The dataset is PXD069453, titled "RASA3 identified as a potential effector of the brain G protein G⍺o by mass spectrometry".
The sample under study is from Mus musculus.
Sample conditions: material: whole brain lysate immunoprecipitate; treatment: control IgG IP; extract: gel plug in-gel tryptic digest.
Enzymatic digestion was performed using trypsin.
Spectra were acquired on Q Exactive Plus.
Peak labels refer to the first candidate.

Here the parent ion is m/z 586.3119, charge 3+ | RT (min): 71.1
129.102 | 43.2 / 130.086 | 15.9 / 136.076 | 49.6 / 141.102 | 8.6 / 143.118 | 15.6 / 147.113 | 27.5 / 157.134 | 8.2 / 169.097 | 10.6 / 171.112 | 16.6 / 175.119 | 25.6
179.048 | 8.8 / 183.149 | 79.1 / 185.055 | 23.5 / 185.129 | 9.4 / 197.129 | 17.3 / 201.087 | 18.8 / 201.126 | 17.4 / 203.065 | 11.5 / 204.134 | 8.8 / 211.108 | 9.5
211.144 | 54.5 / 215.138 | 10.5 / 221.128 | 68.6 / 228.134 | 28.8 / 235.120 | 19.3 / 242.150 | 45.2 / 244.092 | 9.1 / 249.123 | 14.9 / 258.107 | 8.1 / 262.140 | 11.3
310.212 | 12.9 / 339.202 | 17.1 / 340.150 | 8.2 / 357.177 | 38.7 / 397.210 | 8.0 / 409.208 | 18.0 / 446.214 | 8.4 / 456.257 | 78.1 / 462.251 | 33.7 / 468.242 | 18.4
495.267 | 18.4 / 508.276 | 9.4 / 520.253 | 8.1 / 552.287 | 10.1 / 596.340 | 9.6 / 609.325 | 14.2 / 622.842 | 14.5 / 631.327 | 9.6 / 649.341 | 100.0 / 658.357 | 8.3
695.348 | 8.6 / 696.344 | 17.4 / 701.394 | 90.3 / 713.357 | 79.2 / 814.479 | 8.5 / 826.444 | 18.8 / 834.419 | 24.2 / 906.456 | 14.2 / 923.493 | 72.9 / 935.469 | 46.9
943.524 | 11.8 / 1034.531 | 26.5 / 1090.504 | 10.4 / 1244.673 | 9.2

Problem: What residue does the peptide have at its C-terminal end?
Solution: The residue is lysine (K).

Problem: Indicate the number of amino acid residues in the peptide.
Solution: 19 residues in total.

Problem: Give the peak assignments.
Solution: 147.113 -> y(1) +K | 204.134 -> y(2) +G | 495.267 -> y(5) +PGH | 552.287 -> y(6) +G | 649.341 -> y(7) +P | 834.419 -> y(9) +GQ | 935.469 -> y(10) +T | 468.242 -> y(10)(2+) | 1034.531 -> y(11) +V | 1244.673 -> y(13) +PL | 622.842 -> y(13)(2+) | 658.357 -> y(14)(2+) +A | 242.150 -> b(3) +AGL | 129.102 -> y(1)-H2O | 130.086 -> y(1)-NH3 | 310.212 -> int. PLV | 446.214 -> int. PGPGH | 596.340 -> int. PLVTGQ

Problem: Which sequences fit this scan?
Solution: AGLAEAPLVTGQPGPGHGK (90%)
Likely co-fragmented peptide: LNELPSTLQR [z=2] - 175.119 -> y(1) | 228.134 -> b(2) | 357.177 -> b(3) | 701.394 -> y(6) | 814.479 -> y(7) | 943.524 -> y(8)